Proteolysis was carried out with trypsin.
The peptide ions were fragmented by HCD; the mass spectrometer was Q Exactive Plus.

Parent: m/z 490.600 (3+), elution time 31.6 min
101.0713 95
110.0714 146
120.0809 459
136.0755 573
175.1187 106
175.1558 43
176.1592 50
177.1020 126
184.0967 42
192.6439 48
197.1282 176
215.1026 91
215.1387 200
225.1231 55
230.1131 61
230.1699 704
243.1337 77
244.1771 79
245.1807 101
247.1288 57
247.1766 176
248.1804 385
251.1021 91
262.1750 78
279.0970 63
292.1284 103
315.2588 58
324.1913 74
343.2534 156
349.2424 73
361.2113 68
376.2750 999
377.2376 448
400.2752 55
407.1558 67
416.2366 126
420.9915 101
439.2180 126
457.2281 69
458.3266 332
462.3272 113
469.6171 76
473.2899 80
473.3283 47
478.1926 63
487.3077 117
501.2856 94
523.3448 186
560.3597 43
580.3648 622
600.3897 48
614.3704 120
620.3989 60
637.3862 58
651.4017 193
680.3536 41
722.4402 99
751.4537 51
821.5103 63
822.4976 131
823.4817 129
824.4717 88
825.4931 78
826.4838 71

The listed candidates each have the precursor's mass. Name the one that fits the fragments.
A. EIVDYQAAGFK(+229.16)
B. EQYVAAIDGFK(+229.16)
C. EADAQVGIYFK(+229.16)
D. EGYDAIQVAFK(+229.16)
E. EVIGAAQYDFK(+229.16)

A (EIVDYQAAGFK(+229.16)). The counts of b and y ions that match are 8 for A, 4 for B, 3 for C, 4 for D and 3 for E.

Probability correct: 99%
Labelled peaks: 376.2750 is y1; 230.1699 is cleaved tag; 580.3648 is y3; 136.0755 is imm Y; 120.0809 is imm F; 215.1387 is a2; 651.4017 is y4; 523.3448 is y2; 439.2180 is b4-18; 722.4402 is y5; 101.0713 is imm Q; 262.1750 is y2^2; 243.1337 is b2; 324.1913 is b3-18; 457.2281 is b4; 407.1558 is DYQ internal; 478.1926 is DYQA internal; 225.1231 is b2-18